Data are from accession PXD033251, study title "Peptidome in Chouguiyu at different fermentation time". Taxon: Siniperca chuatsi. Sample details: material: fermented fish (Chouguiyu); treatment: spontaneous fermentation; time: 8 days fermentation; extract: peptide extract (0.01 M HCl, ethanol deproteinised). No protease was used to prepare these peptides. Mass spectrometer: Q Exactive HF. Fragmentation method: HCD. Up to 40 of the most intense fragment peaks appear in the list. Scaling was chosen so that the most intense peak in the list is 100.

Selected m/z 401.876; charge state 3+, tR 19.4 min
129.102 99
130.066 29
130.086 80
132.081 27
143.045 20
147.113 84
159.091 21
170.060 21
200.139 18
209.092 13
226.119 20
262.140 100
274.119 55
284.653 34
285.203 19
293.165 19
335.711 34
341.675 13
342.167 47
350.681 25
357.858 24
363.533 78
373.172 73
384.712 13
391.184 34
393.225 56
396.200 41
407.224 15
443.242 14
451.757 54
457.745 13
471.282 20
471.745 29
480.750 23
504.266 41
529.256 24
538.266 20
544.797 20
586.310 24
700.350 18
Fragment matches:
m/z 147.113: y1
m/z 262.140: y2
m/z 391.184: y3
m/z 504.266: y4
m/z 451.757: y7^2
m/z 544.797: y8^2
m/z 363.533: y8^3
m/z 586.310: b4
m/z 700.350: b5
m/z 350.681: b5^2
m/z 407.224: b6^2
m/z 471.745: b7^2
m/z 529.256: b8^2
m/z 129.102: y1-H2O
m/z 130.086: y1-NH3
m/z 373.172: y3-H2O
m/z 443.242: y7-NH3^2
m/z 284.653: b4-H2O^2
m/z 341.675: b5-H2O^2
m/z 342.167: b5-NH3^2
m/z 274.119: a2
m/z 396.200: prec-NH3^3
m/z 285.203: internal RK
m/z 471.282: internal WRK
m/z 159.091: W immonium
Rank 1: DWRKNIEDK [99%]
Calculated monoisotopic mass: 1202.6044 Da
Bond coverage: 7 of 8
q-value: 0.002
From protein: Troponin I (B9VJM2)
Protein positions: 153-161
Precursor neutral mass: 1202.606 Da